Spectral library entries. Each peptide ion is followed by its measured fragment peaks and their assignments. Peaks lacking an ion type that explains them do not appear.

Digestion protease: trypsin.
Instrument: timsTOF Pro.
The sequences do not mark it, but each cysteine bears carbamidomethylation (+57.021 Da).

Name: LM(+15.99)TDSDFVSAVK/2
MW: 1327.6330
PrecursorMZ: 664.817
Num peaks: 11
344.159 7 b3-18
477.197 31 b4
599.271 8 y11-18(2+)
608.275 15 y11(2+)
650.380 13 y6
655.814 16 precursor-18(2+)
765.404 16 y7
852.442 10 y8
967.465 27 y9
1068.510 100 y10
1215.547 13 y11
Confidence: 99%